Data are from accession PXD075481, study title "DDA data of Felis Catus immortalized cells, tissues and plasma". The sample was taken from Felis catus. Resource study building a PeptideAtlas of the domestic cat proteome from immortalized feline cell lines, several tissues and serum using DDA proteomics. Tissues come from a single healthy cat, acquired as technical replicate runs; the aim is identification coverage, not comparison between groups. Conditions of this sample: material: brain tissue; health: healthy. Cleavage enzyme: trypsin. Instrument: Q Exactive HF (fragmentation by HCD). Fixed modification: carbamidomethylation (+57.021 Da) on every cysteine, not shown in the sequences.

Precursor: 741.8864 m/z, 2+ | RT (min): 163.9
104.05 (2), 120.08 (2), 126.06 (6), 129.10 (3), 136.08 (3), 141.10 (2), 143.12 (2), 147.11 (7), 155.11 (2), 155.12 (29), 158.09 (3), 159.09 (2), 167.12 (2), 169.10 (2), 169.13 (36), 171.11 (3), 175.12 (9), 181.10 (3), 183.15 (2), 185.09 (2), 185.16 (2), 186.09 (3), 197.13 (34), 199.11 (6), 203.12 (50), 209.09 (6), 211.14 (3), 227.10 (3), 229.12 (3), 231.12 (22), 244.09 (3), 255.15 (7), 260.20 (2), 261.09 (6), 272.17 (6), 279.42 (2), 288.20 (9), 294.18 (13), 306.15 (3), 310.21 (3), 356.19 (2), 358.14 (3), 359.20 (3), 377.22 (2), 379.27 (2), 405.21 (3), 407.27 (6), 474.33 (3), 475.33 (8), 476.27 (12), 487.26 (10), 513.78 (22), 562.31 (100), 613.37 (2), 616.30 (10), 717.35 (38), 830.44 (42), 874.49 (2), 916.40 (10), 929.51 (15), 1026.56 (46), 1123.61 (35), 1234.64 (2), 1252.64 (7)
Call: VMEPPVITEQSPR - 0.99
Chemical formula: C64H107N17O21S
Calculated monoisotopic mass: 1481.7548 Da
Error: +2.3 ppm
Matched intensity: 79%
Bonds covered: 11 of 12
Source protein: L1 cell adhesion molecule (L1CAM, A0ABI7VRW1)
Position in protein: 270-282
Protein's organism: Felis catus
Interpreted peaks: 175.12 y1 +R, 272.17 y2 +P, 359.20 y3 +S, 487.26 y4 +Q, 616.30 y5 +E, 717.35 y6 +T, 830.44 y7 +I, 929.51 y8 +V, 1026.56 y9 +P, 513.78 y9 2+, 1123.61 y10 +P, 562.31 y10 2+, 1252.64 y11 +E, 231.12 b2 +VM, 158.09 y1-NH3, 255.15 y2-NH3, 1234.64 y11-H2O, 203.12 a2, 169.13 int PV-CO, 197.13 int PV, 199.11 int EP-CO, 209.09 int EP-H2O, 227.10 int EP, 261.09 int ME, 294.18 int PPV, 310.21 int PVI, 358.14 int MEP, 407.27 int PPVI, 104.05 immonium M